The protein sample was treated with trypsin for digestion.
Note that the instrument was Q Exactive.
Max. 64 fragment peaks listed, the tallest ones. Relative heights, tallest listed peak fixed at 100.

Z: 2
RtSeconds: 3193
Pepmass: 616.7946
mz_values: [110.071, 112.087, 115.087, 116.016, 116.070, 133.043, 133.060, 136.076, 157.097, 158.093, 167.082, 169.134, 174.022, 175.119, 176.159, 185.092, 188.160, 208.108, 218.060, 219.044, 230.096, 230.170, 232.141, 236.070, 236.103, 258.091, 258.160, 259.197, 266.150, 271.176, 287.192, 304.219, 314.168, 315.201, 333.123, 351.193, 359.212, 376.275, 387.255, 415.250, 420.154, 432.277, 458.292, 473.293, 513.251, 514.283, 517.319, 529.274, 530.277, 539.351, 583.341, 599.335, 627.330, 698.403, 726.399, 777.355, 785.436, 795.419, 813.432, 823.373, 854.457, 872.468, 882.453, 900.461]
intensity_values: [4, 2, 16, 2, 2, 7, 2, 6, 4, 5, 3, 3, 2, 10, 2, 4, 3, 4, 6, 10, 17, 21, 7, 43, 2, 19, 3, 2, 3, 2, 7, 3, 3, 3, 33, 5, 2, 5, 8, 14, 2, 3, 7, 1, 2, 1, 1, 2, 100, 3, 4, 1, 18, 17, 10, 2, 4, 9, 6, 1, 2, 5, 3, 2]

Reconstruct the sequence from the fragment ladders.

Precursor (2+) at m/z 616.7946: neutral mass 1231.575 Da.

y ladder (C-terminus first), start = water + proton (19.018):
y2 236.070: +217.052 = possibly C(+57.02) + G
y3 333.123: +97.053 = P
y4 420.154: +87.031 = S
Remainder from the last y ion to MH+: 812.43 = residues not identified by this step

Stepping through the b ions from the N-terminus, beginning from a proton (1.007):
b1 287.192: +286.185 = G with the terminal +229.16
b2 415.250: +128.058 = Q
b3 530.277: +115.027 = D
b4 627.330: +97.053 = P
b5 726.399: +99.069 = V
b6 813.432: +87.033 = S
b7 900.461: +87.029 = S
Remainder from the last b ion to MH+ minus water: 314.11 = residues not identified by this step

Combined: (+229.16)-GQDPVSSP[217.052]. These steps give only the mass of each gap.

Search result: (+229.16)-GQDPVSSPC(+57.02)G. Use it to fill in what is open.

217.052 = C(+57.02)G (calculated 217.052)
Whole peptide: calculated 1231.571 Da, measured 1231.575.

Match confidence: confident, 99%
Interpreted peaks: 133.043 (immonium C(cam)), 157.097 (int. SP-CO), 167.082 (int. SP-H2O), 185.092 (int. SP), 218.060 (y2-H2O), 230.096 (int. PC(+57.02)-CO), 230.170 (intact tag), 236.070 (y2), 258.091 (int. PC(+57.02)), 259.197 (a1), 287.192 (b1), 333.123 (y3), 387.255 (a2), 415.250 (b2), 420.154 (y4), 513.251 (b3-NH3), 530.277 (b3), 599.335 (a4), 627.330 (b4), 698.403 (a5), 726.399 (b5), 785.436 (a6), 795.419 (b6-H2O), 813.432 (b6), 872.468 (a7), 882.453 (b7-H2O), 900.461 (b7)